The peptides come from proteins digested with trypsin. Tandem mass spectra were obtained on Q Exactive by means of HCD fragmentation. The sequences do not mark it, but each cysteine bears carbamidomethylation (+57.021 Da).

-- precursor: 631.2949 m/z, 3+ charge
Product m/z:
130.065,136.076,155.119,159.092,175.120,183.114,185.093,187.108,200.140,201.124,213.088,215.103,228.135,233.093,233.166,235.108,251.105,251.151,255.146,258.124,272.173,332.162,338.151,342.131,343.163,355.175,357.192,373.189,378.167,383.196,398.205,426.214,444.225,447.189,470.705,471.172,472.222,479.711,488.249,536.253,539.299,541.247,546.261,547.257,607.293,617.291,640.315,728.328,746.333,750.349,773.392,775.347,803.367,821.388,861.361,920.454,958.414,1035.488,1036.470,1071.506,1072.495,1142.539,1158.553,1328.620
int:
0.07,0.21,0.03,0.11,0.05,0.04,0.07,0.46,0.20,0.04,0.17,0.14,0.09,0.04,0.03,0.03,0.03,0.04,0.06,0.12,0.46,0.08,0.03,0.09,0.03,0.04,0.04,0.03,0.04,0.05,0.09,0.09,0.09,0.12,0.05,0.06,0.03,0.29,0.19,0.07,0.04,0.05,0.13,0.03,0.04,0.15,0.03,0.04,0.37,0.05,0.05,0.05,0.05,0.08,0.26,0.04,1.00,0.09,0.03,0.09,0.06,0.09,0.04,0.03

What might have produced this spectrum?
DVYSVWALPDEESEPR (99%)

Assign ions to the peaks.
136.076: immonium Y
159.092: immonium W
175.120: y1
185.093: internal PD-CO
187.108: a2
213.088: internal PD
215.103: b2
233.093: internal YS-H2O
251.105: internal YS
255.146: y2-NH3
258.124: internal WA
272.173: y2
342.131: internal PDE
355.175: internal SVW-H2O
357.192: internal VWA
373.189: internal SVW
378.167: b3
444.225: internal SVWA
447.189: b4-H2O
470.705: y8-H2O++
471.172: internal PDEE
479.711: y8++
488.249: y4
536.253: y9++
546.261: b5-H2O
617.291: y5
728.328: y6-H2O
746.333: y6
750.349: b6
803.367: b7-H2O
821.388: b7
861.361: y7
958.414: y8
1071.506: y9
1142.539: y10
1328.620: y11